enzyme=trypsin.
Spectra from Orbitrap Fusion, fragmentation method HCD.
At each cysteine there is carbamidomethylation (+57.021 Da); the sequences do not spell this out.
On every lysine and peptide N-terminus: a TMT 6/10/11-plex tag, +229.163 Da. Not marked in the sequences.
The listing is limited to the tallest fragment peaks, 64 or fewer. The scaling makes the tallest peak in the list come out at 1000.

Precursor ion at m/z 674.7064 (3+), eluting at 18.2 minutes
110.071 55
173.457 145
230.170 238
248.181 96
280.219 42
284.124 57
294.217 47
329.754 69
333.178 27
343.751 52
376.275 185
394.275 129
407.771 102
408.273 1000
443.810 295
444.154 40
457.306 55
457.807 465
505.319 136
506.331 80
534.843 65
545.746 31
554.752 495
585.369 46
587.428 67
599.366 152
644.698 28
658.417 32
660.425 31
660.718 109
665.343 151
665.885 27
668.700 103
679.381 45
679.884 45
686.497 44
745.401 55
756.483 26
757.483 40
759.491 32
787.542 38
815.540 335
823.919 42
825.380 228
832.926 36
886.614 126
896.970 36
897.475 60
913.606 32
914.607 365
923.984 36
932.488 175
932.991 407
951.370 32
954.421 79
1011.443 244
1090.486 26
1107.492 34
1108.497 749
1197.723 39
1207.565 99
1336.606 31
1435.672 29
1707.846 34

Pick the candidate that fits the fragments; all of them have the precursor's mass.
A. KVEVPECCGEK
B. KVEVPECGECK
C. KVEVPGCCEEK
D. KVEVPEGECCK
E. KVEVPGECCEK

KVEVPGECCEK (E).

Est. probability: 0.99
Marked peaks:
y1	376.275
y2	505.319
y3	665.343
y3^2	333.178
y4	825.380
y5	954.421
y6	1011.443
y7	1108.497
y7^2	554.752
y8	1207.565
y9	1336.606
y10	1435.672
b1	587.428
b1^2	294.217
b2	686.497
b2^2	343.751
b3	815.540
b3^2	408.273
b4	914.607
b4^2	457.807
b5^2	506.331
b6^2	534.843
b7	1197.723
b7^2	599.366
b8^2	679.381
b10^2	823.919
y7-H2O	1090.486
y7-H2O^2	545.746
a3	787.542
a4	886.614
precursor-H2O^3	668.700
PGE internal	284.124
PGEC internal	444.154
cleaved tag	230.170
b8^2 13C	679.884